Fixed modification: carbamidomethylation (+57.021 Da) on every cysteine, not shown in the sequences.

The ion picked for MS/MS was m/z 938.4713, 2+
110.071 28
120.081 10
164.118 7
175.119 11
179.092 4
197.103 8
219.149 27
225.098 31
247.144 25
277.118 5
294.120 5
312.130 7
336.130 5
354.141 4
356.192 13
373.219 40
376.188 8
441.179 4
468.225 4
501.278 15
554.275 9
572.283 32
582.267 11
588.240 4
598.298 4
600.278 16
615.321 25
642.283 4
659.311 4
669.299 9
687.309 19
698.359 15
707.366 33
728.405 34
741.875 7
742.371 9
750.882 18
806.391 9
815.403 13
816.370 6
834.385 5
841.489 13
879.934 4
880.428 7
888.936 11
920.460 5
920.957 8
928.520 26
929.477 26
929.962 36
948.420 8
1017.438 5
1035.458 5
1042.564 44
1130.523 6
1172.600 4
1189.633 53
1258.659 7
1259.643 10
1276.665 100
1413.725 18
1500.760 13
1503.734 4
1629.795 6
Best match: VFESHSFNSILNQPTR (confidence 0.99)
Modifications: none
Calculated mass: 1874.9275 Da
Precursor error: +0.3 ppm
Intensity explained: 92%
Bond coverage: 14 of 15
Observed mass: 1874.928 Da
Peaks accounted for: y1 = 175.119; y3 = 373.219; y4 = 501.278; y5 = 615.321; y6 = 728.405; y7 = 841.489; y8 = 928.520; y9 = 1042.564; y10 = 1189.633; y11 = 1276.665; y12 = 1413.725; y12^2 = 707.366; y13 = 1500.760; y13^2 = 750.882; y14 = 1629.795; y14^2 = 815.403; y15^2 = 888.936; b2 = 247.144; b3 = 376.188; b5 = 600.278; b6 = 687.309; b7 = 834.385; b8 = 948.420; b9 = 1035.458; b13 = 1503.734; y3-NH3 = 356.192; y5-NH3 = 598.298; y10-NH3 = 1172.600; y11-H2O = 1258.659; y11-NH3 = 1259.643; y12-H2O^2 = 698.359; y13-H2O^2 = 741.875; y13-NH3^2 = 742.371; y14-H2O^2 = 806.391; y15-H2O^2 = 879.934; y15-NH3^2 = 880.428; b5-H2O = 582.267; b6-H2O = 669.299; b7-H2O = 816.370; b9-H2O = 1017.438; b10-H2O = 1130.523; a2 = 219.149; a5 = 572.283; a6 = 659.311; p-NH3^2 = 929.962; internal SH-CO = 197.103; internal SH = 225.098; internal FE = 277.118; internal SHS-H2O = 294.120; internal SHS = 312.130; internal ESH-H2O = 336.130; internal ESH = 354.141; imm H = 110.071; imm F = 120.081

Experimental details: Experimental condition: run type: standard. Fragmentation method: HCD. The sample consists of synthetic peptides.